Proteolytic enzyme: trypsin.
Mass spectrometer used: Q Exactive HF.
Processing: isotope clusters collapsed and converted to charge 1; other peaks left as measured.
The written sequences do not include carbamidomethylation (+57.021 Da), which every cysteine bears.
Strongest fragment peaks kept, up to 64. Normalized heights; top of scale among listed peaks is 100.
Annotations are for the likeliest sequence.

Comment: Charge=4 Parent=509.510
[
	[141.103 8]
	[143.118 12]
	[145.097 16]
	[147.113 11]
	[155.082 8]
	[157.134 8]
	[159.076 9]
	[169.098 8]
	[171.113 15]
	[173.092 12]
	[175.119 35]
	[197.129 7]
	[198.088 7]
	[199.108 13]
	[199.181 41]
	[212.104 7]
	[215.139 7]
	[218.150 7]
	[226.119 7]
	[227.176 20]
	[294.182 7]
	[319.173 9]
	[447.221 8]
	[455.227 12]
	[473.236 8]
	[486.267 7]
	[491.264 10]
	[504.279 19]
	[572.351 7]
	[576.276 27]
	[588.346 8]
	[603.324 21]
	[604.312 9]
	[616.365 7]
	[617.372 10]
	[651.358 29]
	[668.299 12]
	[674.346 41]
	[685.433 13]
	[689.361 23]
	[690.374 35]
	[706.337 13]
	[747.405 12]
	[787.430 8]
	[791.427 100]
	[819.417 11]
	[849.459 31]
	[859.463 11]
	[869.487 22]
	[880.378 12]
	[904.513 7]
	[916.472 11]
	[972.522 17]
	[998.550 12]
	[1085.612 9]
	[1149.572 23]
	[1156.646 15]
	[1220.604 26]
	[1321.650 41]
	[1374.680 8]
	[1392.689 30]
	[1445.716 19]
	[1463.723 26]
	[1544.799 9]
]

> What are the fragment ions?
175.119 -> y1 | 319.173 -> y3 | 668.299 -> y6 | 880.378 -> y8 | 1149.572 -> y10 | 1220.604 -> y11 | 1321.650 -> y12 | 1392.689 -> y13 | 1463.723 -> y14 | 173.092 -> b2 | 473.236 -> b6 | 1374.680 -> y13-H2O | 1445.716 -> y14-H2O | 155.082 -> b2-H2O | 226.119 -> b3-H2O | 455.227 -> b6-H2O | 145.097 -> a2

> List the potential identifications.
TAASAAVAATALRPDGYEGSR
Confidence in the match: very strong

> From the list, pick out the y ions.
y1, y3, y6, y8, y10, y11, y12, y13 and y14.

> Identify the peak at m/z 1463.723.
Ion y14 is the peak at m/z 1463.723: the last 14 residues (AATALRPDGYEGSR), charge 1+.